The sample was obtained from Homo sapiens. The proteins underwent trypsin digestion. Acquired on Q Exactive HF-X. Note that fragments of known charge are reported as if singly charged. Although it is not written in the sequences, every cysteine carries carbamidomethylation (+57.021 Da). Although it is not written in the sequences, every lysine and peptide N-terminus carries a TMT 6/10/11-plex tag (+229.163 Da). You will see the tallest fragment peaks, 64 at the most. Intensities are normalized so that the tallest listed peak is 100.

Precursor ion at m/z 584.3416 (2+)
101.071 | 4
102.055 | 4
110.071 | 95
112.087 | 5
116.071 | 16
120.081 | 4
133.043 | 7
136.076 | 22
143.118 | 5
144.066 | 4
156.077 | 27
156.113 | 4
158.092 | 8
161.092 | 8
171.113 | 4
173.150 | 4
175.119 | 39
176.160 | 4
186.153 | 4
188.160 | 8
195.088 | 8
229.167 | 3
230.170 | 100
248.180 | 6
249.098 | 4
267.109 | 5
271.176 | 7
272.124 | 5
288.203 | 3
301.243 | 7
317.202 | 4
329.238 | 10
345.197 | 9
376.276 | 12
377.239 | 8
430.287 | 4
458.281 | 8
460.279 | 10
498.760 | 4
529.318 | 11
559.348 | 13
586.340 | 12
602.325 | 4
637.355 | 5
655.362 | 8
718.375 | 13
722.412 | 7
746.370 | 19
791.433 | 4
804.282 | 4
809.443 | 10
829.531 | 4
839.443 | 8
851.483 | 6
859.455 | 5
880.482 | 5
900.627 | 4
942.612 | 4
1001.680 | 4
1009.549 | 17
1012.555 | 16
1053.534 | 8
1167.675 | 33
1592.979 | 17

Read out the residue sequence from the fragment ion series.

The precursor's neutral mass is 1166.669 Da, given m/z 584.3416 and charge 2+.

y series read C-terminus first; origin at water plus a proton (19.018):
y1 175.119: +156.101 = R
y2 288.203: +113.084 = L/I
y? 839.443: +551.240 = residues not identified by this step
Between the last y ion and the whole peptide (MH+): 328.23 = V with the terminal +229.16

b ladder as read from the N-terminus, with a proton (1.007) as the base:
b1 329.238: +328.231 = V with the terminal +229.16
b2 460.279: +131.041 = M
b3 559.348: +99.069 = V
b4 722.412: +163.064 = Y
b5 809.443: +87.031 = S
b6 880.482: +71.039 = A
Spacing between the final b ion and MH+ minus water: 269.18 = perhaps L/I + R (order unknown)

The sequence assigned to this spectrum is VMVYSALR, and its computed mass is 1166.668 Da. These steps cannot tell L from I.

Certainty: very strong
Peak annotations:
- 175.119: y1
- 288.203: y2
- 839.443: y7
- 329.238: b1
- 460.279: b2
- 559.348: b3
- 722.412: b4
- 809.443: b5
- 880.482: b6
- 158.092: y1-NH3
- 271.176: y2-NH3
- 791.433: b5-H2O
- 301.243: a1
- 1167.675: parent
- 112.087: imm. R-NH3
- 136.076: imm. Y
- 230.170: cleaved tag